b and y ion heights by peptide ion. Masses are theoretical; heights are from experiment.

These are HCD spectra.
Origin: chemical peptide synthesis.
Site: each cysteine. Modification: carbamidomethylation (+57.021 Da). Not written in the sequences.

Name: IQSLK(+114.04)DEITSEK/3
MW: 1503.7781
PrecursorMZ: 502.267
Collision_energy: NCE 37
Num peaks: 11
147.113 360 y1
242.150 440 b2
276.155 170 y2
329.182 160 b3
363.187 509 y3
464.235 999 y4
532.267 120 y8^2
577.319 380 y5
706.362 320 y6
821.389 869 y7
1063.527 190 y8

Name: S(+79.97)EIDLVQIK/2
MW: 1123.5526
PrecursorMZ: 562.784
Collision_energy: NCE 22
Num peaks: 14
147.113 170 y1
260.197 120 y2
297.048 100 b2
388.255 250 y3
410.132 210 b3
414.763 180 y7^2
487.324 400 y4
525.159 60 b4
600.408 260 y5
638.243 40 b5
715.435 999 y6
737.312 20 b6
828.519 400 y7
957.562 30 y8

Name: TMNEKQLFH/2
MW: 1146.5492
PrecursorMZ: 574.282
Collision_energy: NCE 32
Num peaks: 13
156.077 999 y1
233.095 40 b2
303.145 70 y2
347.138 20 b3
416.229 30 y3
458.238 30 y7^2
523.758 40 y8^2
544.288 30 y4
672.383 40 y5
801.425 30 y6
845.419 20 b7
915.468 70 y7
992.487 50 b8

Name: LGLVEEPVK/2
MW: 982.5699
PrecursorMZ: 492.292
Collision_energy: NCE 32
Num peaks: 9
147.113 140 y1
171.113 240 b2
284.197 190 b3
343.234 799 y3
472.277 230 y4
601.319 609 y5
700.388 929 y6
813.472 320 y7
870.493 999 y8

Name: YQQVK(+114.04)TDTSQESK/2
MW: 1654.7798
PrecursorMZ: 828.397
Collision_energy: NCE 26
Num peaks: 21
147.113 60 y1
234.145 250 y2
292.129 549 b2
363.187 60 y3
420.188 500 b3
491.246 80 y4
519.256 290 b4
578.278 140 y5
618.807 60 y10^2
679.326 240 y6
682.836 569 y11^2
746.866 130 y12^2
761.394 320 b5
794.353 170 y7
895.400 679 y8
977.469 80 b7
1137.538 999 y9
1236.607 529 y10
1293.607 100 b10
1364.665 480 y11
1422.650 80 b11

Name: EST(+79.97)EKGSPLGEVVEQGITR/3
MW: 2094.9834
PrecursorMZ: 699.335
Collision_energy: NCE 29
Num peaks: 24
175.119 80 y1
276.167 130 y2
287.669 30 y5^2
352.190 20 y6^2
389.251 30 y3
401.725 70 y7^2
446.272 350 y4
448.673 30 b8^2
451.259 40 y8^2
527.138 20 b4
574.331 420 y5
598.248 310 b11^2
647.782 90 b12^2
649.359 30 y12^2
697.316 30 b13^2
703.373 919 y6
799.287 50 b7
802.442 999 y7
901.510 220 y8
1009.424 30 b9
1030.553 60 y9
1087.574 160 y10
1195.488 140 b11
1294.556 50 b12

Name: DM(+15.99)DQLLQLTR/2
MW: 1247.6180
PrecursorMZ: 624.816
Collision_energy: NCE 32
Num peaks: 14
175.119 180 y1
263.070 420 b2
276.167 280 y2
378.097 210 b3
389.251 360 y3
506.155 220 b4
517.309 649 y4
567.303 20 y9^2
619.239 160 b5
630.393 999 y5
732.323 30 b6
743.477 659 y6
871.536 350 y7
986.563 829 y8

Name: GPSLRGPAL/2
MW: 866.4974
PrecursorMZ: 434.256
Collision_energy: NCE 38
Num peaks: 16
132.102 180 y1
155.081 350 b2
203.139 20 y2
242.114 80 b3
256.153 40 b5^2
300.192 90 y3
357.219 200 y7^2
405.745 40 y8^2
511.299 130 b5
513.314 210 y5
568.320 140 b6
626.398 220 y6
665.373 10 b7
713.430 999 y7
736.410 90 b8
810.483 10 y8

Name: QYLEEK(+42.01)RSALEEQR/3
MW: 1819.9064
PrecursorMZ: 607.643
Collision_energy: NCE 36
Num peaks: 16
175.119 170 y1
292.129 40 b2
303.178 400 y2
405.213 10 b3
432.220 150 y3
494.762 100 y8^2
561.263 180 y4
579.815 470 y9^2
644.336 529 y10^2
674.347 160 y5
708.857 849 y11^2
745.384 90 y6
765.400 999 y12^2
832.416 190 y7
833.404 40 b6
846.931 200 y13^2

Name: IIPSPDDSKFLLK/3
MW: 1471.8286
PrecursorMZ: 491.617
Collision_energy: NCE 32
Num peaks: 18
147.113 130 y1
227.175 200 b2
260.197 70 y2
368.242 90 y6^2
373.281 30 y3
425.755 20 y7^2
483.269 40 y8^2
520.349 80 y4
531.795 999 y9^2
575.311 340 y10^2
623.838 250 y11^2
648.444 20 y5
735.476 70 y6
850.503 90 y7
965.530 130 y8
1062.583 330 y9
1100.562 20 b10
1149.615 70 y10

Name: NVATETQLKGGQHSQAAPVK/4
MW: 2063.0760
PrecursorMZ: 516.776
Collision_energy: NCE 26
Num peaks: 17
147.113 30 y1
214.119 120 b2
285.156 20 b3
343.234 10 y3
419.233 20 y8^2
517.286 80 y15^3
540.283 20 y11^2
560.301 50 y16^3
593.983 210 y17^3
604.331 20 y12^2
617.662 999 y18^3
650.685 20 y19^3
660.873 30 y13^2
700.399 20 y7
724.902 10 y14^2
775.426 40 y15^2
839.947 40 y16^2